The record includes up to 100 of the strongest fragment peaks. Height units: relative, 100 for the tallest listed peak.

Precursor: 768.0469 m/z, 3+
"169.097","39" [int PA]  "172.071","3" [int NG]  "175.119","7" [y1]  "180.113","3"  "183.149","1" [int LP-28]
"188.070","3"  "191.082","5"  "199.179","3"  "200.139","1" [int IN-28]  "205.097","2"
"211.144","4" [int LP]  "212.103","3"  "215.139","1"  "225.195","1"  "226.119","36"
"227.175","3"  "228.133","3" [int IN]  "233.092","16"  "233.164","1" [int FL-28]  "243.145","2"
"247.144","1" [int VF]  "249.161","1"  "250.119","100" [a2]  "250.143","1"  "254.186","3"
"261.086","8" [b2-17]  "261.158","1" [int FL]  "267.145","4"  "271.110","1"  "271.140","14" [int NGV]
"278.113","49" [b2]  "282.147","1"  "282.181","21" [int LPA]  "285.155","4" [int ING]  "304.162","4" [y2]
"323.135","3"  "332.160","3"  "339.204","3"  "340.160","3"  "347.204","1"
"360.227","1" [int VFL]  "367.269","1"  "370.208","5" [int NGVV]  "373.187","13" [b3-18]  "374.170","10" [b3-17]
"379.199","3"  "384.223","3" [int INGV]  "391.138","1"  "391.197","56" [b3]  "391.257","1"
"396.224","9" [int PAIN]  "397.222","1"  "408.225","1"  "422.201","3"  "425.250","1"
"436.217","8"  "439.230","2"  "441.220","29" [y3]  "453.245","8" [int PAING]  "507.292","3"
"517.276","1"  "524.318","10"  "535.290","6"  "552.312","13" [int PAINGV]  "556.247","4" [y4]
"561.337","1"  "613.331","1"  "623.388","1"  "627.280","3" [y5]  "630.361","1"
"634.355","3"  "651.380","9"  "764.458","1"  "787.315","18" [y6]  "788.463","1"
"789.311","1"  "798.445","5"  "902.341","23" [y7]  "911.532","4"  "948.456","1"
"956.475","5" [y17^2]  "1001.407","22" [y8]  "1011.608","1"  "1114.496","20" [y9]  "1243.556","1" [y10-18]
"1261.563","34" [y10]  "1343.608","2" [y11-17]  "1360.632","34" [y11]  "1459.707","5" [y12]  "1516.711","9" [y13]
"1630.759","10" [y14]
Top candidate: NYLPAINGVVFLVDC[Carbamidomethyl]ADHER
Confidence: 99%
Modifications: carbamidomethylation on C15
Theoretical neutral mass: 2301.1212 Da
Explained intensity: 77%
Observed mass: 2301.119 Da

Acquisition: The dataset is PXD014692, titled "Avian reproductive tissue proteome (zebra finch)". This sample is of Taeniopygia guttata origin. Sample details: run type: fraction series; extract: RIPA buffer protein extract, SDS-PAGE in-gel tryptic digest. The peptides come from proteins digested with trypsin. MS instrument: Q Exactive | fragmentation: HCD.